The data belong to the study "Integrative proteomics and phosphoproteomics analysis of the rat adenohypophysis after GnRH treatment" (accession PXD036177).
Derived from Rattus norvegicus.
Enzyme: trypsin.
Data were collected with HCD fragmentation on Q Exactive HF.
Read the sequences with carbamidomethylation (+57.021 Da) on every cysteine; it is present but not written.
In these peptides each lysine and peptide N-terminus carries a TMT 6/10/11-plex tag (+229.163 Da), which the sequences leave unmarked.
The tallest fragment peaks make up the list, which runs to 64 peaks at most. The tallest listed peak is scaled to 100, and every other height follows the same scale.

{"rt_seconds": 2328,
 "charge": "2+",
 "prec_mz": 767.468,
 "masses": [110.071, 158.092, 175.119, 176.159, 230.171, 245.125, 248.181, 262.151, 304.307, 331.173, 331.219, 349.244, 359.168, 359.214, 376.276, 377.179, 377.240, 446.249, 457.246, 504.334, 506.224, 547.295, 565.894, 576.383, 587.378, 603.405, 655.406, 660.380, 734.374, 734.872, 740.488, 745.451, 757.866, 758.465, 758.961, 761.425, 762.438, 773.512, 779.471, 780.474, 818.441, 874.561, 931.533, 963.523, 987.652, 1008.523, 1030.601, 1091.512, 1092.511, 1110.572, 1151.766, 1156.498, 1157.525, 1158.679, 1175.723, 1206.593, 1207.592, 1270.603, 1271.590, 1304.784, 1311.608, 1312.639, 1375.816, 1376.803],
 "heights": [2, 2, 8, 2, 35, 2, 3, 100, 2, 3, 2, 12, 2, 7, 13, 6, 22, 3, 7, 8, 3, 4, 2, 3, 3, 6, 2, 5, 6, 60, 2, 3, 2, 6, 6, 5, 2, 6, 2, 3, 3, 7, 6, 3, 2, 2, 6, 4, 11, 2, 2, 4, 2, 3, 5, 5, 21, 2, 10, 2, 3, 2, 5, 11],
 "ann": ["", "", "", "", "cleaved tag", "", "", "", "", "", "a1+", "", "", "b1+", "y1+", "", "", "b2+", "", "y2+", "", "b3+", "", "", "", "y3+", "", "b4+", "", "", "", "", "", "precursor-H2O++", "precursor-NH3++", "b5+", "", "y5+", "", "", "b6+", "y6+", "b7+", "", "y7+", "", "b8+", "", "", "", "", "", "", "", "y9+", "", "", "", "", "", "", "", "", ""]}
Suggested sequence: ESTLTGLVQK - 99%
Elemental formula: C62[13C]8H122N14[15N]2O21; Monoisotopic mass: 1532.9180 Da; Matched intensity: 27%; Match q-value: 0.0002; From protein: Calcium uptake protein 2, mitochondrial (Micu2, F1LMJ8)